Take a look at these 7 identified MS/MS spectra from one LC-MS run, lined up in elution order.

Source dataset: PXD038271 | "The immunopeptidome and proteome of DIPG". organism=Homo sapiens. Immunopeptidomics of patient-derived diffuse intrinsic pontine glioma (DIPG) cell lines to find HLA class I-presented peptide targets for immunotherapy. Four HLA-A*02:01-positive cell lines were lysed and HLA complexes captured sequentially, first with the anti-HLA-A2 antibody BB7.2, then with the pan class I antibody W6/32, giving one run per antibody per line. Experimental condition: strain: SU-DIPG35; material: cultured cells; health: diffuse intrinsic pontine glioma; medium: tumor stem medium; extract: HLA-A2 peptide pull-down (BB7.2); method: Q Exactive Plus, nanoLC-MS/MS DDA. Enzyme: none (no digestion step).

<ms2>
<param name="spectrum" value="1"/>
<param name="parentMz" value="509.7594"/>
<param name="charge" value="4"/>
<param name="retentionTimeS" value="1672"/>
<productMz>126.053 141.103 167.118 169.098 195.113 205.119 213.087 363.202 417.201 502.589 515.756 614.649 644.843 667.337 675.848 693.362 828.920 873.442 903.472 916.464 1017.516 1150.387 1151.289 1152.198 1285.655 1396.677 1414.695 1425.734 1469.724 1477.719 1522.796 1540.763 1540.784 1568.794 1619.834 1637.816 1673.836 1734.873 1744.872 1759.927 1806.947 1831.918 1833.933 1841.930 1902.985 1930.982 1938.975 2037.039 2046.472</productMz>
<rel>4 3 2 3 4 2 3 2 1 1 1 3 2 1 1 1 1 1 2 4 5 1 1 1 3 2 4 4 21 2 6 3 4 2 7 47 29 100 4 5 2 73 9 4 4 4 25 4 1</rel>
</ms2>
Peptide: PPPAPVQDRSPSPRHPDVS (0.90)
Cleavages seen: 8 of 18
Source protein: Microtubule-associated protein 1B (MAP1B, P46821)
Position in protein: 2200-2218
Peak identities: b17 (1831.918), y15 (1673.836), y18 (1938.975), b15 (1619.834), y17 (1841.930), y16 (1744.872), b18 (1930.982), a18 (1902.985), b2 (195.113), b17^2 (916.464), y17^3 (614.649), y2 (205.119), b4 (363.202), a2 (167.118), y13 (1477.719), y4 (417.201)

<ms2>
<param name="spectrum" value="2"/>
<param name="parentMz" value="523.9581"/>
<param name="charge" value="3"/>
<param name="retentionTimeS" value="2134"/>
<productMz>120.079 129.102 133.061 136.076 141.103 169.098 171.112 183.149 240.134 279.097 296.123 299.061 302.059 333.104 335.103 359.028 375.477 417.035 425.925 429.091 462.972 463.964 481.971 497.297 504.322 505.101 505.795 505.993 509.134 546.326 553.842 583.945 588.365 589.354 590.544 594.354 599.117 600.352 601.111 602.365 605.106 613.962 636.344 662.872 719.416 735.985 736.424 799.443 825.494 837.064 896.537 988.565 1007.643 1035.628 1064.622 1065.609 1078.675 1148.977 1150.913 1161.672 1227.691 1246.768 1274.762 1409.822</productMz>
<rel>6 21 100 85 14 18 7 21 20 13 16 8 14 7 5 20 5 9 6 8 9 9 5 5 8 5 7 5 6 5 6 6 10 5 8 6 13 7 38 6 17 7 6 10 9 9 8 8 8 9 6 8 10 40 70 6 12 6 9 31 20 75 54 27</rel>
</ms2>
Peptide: PTLRTKQPIPAAYN (0.90)
Cleavages seen: 5 of 13
Source protein: Parafibromin (CDC73, Q6P1J9)
Position in protein: 278-291
Peak identities: y1 (133.061), imm. Y (136.076), a12 (1246.768), b12 (1274.762), b9 (1035.628), internal-PAA (240.134), y2 (296.123), y2-NH3 (279.097), a9 (1007.643), b13^2 (719.416), b7 (825.494), a2 (171.112), b11^2 (602.365)

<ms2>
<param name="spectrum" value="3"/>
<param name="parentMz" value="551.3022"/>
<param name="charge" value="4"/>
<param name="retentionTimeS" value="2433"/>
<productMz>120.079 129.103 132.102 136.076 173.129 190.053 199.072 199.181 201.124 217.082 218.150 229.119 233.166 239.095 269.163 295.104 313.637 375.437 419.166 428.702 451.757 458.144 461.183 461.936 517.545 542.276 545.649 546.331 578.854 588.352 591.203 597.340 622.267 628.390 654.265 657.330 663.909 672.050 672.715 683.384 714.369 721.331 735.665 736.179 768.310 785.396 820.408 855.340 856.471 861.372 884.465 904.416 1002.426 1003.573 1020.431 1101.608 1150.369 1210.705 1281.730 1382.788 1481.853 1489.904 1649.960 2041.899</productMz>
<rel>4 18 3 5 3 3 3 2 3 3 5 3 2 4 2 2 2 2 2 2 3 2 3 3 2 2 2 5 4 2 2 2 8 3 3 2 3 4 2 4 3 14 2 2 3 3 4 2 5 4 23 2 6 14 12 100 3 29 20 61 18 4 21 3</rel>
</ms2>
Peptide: [Acetyl]-M[Oxidation]ERFVVTAPPARNRSKTAL (0.90)
Cleavages seen: 7 of 18
Source protein: CGG triplet repeat-binding protein 1 (CGGBP1, Q9UFW8)
Position in protein: 1-19
Peak identities: y13 (1382.788), y11 (1210.705), y12 (1281.730), y14 (1481.853), b5 (721.331), b4 (622.267), b6 (820.408), y13-NH3^2 (683.384), imm. F (120.079), b1 (190.053), y1 (132.102), b7-NH3 (904.416), y11-NH3^2 (597.340)

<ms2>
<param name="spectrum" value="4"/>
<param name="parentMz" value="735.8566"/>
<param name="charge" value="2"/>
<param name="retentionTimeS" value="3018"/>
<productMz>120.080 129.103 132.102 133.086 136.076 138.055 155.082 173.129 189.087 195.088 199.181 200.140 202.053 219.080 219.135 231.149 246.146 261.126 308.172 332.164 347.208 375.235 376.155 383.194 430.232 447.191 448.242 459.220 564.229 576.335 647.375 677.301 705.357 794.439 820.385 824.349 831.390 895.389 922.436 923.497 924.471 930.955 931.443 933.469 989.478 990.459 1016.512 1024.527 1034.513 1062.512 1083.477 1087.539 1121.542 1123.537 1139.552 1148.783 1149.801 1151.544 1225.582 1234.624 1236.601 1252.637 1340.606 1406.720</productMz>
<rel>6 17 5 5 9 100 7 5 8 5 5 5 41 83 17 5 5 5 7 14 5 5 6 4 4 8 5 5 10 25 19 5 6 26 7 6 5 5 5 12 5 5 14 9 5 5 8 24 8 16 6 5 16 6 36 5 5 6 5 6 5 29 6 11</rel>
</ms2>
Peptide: AM[Oxidation]IDTEFAKQTSL (0.99)
Cleavages seen: 11 of 12
Source protein: TGF-beta-activated kinase 1 and MAP3K7-binding protein 1 (TAB1, Q15750)
Position in protein: 311-323
Peak identities: b2 (219.080), y10 (1139.552), y11 (1252.637), y7 (794.439), y5 (576.335), y9 (1024.527), y6 (647.375), y2 (219.135), y10-H2O (1121.542), b3 (332.164), y8 (923.497), b4 (447.191), internal-TS (189.087), b2-CH4SO (155.082), imm. F (120.080), y11-H2O (1234.624), internal-M[Oxidation]ID (376.155), b7 (824.349), b10 (1151.544), internal-AK (200.140), y1 (132.102), y4 (448.242), b8-CH4SO (831.390), internal-FAK (347.208), internal-M[Oxidation]I (261.126), b8 (895.389), b10-CH4SO (1087.539), b4-CH4SO (383.194), y4-H2O (430.232)

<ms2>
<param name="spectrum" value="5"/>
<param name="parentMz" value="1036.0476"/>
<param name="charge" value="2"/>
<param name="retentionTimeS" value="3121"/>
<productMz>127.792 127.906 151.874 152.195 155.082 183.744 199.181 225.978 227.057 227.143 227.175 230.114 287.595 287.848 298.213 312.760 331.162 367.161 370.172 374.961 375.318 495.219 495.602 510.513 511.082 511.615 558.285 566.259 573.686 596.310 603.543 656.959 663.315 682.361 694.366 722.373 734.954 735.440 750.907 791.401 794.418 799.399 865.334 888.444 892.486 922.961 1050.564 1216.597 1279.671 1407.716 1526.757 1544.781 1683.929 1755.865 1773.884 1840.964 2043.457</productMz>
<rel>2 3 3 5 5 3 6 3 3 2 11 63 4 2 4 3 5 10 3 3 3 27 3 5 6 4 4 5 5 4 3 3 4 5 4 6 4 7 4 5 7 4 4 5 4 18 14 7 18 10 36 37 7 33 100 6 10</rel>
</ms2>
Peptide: LIAPGPDGAPAKGDGPVGLGTPGG (0.90)
Cleavages seen: 8 of 23
Source protein: Sodium- and chloride-dependent creatine transporter 1 (SLC6A8, P48029)
Position in protein: 22-45
Peak identities: y21 (1773.884), y3 (230.114), y21-H2O (1755.865), internal-PGPDGA (495.219), y22^2 (922.961), y15 (1279.671), b2 (227.175), internal-PGPD (367.161), y17 (1407.716), b19 (1683.929), a2 (199.181), y4 (331.162), internal-PG (155.082), y7 (558.285), b3 (298.213), y5-H2O (370.172)

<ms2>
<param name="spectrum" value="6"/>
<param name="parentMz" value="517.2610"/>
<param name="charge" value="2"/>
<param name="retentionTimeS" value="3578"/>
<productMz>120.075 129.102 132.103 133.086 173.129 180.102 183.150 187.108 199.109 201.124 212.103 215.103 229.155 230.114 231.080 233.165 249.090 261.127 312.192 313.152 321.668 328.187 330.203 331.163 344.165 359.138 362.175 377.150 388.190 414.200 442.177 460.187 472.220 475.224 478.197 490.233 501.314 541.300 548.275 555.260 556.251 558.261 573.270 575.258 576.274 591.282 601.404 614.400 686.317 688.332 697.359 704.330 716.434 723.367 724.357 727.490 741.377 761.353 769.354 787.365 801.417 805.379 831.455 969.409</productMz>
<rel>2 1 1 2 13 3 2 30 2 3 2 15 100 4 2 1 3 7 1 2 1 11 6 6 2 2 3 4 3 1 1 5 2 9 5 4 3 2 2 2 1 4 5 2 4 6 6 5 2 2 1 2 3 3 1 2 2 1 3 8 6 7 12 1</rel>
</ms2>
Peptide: DIVM[Oxidation]TQTPL (0.95)
Cleavages seen: 6 of 8
Peak identities: y2 (229.155), b3 (328.187), b4 (475.224), b7-H2O (787.365), b7 (805.379), y3 (330.203), internal-TQT (331.163), internal-M[Oxidation]TQT (478.197), internal-TQ (230.114), b5-H2O (558.261), b5 (576.274), internal-M[Oxidation]TQ (377.150), internal-M[Oxidation]T (249.090), a2 (201.124), b7-CH4SO (741.377), y6-H2O (688.332), internal-TQT-H2O (313.152), y5-H2O (541.300), internal-M[Oxidation]TQ-H2O (359.138), b6-H2O (686.317), internal-M[Oxidation]T-H2O (231.080), a5 (548.275), internal-TP (199.109), internal-TQ-H2O (212.103), b6 (704.330), y3-H2O (312.192), y1 (132.103)

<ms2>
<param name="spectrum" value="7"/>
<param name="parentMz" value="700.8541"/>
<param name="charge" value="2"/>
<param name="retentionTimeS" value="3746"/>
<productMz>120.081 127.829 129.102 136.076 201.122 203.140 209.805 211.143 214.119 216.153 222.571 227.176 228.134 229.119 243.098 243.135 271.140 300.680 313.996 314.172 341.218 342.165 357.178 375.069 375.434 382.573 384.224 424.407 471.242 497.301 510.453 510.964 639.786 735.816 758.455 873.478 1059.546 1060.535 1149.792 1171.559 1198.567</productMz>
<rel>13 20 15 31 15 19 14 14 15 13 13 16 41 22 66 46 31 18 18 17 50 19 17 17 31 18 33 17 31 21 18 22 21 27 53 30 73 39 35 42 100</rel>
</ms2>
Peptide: [Acetyl]-AEVGEDSGARALLA (0.90)
Cleavages seen: 5 of 13
Source protein: Forkhead box protein K1 (FOXK1, P85037)
Position in protein: 2-15
Peak identities: b12 (1198.567), y11 (1059.546), b2 (243.098), y8 (758.455), y9 (873.478), y2 (203.140), b3 (342.165), a3 (314.172)